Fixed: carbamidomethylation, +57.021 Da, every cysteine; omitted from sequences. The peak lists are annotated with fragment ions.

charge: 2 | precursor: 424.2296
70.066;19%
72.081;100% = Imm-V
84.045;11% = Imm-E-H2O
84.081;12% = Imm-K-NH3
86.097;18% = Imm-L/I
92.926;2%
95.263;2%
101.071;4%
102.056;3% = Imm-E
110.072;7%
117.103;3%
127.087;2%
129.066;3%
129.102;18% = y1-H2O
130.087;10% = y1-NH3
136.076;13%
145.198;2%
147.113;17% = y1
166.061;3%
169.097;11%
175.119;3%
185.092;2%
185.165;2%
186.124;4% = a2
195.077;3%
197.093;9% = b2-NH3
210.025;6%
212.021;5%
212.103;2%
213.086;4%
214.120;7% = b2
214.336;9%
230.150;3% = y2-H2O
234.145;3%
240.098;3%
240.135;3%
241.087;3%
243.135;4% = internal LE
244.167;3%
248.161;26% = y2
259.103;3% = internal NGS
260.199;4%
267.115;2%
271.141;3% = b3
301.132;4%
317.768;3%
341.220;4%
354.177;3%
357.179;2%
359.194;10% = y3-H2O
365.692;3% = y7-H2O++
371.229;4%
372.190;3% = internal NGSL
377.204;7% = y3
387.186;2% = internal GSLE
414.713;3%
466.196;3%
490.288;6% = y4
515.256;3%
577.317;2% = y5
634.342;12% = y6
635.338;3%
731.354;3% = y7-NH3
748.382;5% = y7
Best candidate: VNGSLETK
Estimated confidence: 99%
Precursor error: -0.1 ppm
Cleavages seen: 7 of 7
From protein: Non-selective voltage-gated ion channel VDAC1 (Vdac1, Q60932)
Organism: Mus musculus
Measured neutral mass: 846.445 Da

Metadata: The study's record names Bos taurus and Mus musculus. Sample details: material: retina serial section; section number: 3. The sample was digested using trypsin. MS/MS on Q Exactive HF, fragmentation by HCD.